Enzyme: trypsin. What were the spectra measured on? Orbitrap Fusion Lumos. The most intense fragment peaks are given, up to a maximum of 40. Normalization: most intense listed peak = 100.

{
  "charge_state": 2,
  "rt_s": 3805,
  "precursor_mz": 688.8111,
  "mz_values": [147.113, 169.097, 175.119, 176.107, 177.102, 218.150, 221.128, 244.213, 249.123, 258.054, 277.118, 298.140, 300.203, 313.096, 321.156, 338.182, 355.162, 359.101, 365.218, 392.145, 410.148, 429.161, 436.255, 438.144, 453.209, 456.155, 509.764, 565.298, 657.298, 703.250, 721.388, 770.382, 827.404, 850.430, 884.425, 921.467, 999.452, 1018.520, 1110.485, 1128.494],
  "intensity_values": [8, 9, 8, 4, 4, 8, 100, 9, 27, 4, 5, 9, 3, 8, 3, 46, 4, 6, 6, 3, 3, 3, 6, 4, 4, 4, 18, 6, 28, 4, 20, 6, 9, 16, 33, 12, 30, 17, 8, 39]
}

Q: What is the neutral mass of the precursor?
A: The neutral mass is 1375.608 Da, from (m/z − 1.00728) × 2.

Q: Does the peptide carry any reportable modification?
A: No, none.

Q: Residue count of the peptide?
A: Peptide length = 12 residues.

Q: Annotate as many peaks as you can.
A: [(175.119, "y_1"), (221.128, "a_2"), (249.123, "b_2"), (277.118, "internal-FE"), (321.156, "y_2-17"), (338.182, "y_2"), (392.145, "internal-FED"), (453.209, "y_3"), (657.298, "y_5"), (770.382, "y_6"), (827.404, "y_7"), (884.425, "y_8"), (999.452, "y_9"), (1110.485, "y_10-18"), (1128.494, "y_10")]

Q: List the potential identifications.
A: TFEDGGIGFDYR (confidence 99%)